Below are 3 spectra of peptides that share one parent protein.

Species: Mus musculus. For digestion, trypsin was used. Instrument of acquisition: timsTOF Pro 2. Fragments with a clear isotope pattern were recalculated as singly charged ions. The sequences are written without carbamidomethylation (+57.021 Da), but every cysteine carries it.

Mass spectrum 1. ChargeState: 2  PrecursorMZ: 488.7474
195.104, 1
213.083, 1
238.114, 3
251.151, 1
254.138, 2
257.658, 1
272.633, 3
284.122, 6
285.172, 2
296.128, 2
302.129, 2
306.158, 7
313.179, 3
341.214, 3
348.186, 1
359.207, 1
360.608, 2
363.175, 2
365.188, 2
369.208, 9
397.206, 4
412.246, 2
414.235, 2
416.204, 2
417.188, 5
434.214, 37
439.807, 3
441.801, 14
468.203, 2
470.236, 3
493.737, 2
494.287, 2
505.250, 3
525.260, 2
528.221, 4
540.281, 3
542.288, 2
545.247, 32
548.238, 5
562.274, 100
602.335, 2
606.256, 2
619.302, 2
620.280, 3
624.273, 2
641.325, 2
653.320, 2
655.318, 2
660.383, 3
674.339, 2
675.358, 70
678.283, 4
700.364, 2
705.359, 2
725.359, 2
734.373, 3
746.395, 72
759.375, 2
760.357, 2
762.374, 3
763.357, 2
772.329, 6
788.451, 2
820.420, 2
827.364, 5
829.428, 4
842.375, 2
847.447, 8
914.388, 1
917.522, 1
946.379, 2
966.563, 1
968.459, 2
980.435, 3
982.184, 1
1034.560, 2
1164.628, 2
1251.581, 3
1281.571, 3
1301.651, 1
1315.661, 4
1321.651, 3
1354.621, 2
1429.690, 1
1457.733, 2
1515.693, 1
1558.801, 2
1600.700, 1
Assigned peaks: b_2-H2O (213.083), b_3-H2O (284.122), b_3 (302.129), y_2 (306.158), y_6-NH3++ (365.188), b_4-H2O (397.206), internal TALQ (414.235), y_3-H2O (416.204), y_3-NH3 (417.188), y_3 (434.214), b_5-H2O (525.260), y_4-NH3 (545.247), y_4 (562.274), b_6-H2O (653.320), y_5 (675.358), y_6 (746.395), y_7-H2O (829.428), y_7 (847.447)
Suggested sequence: ETALQQMR [99%]

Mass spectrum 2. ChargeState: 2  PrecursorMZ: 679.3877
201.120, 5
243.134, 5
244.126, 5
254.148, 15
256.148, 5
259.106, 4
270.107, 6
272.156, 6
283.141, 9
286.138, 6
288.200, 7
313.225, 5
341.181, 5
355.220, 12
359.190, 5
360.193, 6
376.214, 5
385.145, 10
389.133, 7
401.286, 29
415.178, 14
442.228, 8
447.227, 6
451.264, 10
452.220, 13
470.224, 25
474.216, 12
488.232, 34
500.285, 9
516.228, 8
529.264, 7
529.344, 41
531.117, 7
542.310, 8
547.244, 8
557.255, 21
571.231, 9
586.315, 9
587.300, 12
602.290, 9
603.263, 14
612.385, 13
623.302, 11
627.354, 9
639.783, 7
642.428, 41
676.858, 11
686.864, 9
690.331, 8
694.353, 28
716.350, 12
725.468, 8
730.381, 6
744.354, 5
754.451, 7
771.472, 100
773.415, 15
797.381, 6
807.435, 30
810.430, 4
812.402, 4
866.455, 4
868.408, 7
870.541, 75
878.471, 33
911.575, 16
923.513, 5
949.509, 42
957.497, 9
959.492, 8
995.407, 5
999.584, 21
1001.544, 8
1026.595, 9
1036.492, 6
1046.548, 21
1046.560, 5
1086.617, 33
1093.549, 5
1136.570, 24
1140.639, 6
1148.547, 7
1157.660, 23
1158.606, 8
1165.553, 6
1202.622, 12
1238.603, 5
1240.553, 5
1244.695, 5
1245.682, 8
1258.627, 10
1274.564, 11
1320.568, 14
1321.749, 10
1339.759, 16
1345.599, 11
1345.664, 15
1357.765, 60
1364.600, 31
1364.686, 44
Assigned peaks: b_2 (201.120), b_3-H2O (254.148), b_3 (272.156), y_2 (288.200), b_4-H2O (341.181), b_4 (359.190), y_3 (401.286), b_5-H2O (470.224), b_5 (488.232), y_4 (529.344), b_6 (587.300), y_5 (642.428), b_7 (716.350), y_6-NH3 (754.451), y_6 (771.472), y_7 (870.541), b_9 (957.497), y_8 (999.584), y_9 (1086.617), y_10-NH3 (1140.639), y_10 (1157.660), y_11 (1244.695), prec (1357.765)
Suggested sequence: LSASEVEIQLIR [99%]

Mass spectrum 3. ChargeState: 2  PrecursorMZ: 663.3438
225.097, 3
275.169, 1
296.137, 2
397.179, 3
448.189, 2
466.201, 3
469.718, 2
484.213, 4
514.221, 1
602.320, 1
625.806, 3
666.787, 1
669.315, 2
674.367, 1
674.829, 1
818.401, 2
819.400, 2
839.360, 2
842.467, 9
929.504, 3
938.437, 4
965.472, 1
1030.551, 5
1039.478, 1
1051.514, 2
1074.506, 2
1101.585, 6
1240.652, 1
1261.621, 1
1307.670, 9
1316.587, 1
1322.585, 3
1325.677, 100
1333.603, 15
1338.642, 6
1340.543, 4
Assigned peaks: b_2 (225.097), y_2 (275.169), b_3 (296.137), b_4 (397.179), b_5-H2O (466.201), b_10++ (469.718), b_5 (484.213), b_9 (839.360), y_8 (842.467), y_9 (929.504), b_10 (938.437), y_10 (1030.551), b_11 (1051.514), y_11 (1101.585), prec (1325.677)
Suggested sequence: SHATSPGSNVIQK [99%]

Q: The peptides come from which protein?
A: Centrosomal protein of 85 kDa (Cep85, Q8BMK0).

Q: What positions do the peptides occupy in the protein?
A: SHATSPGSNVIQK (12-24), LSASEVEIQLIR (415-426), ETALQQMR (621-628).

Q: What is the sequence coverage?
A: 33 of 761 amino acid residues (4%).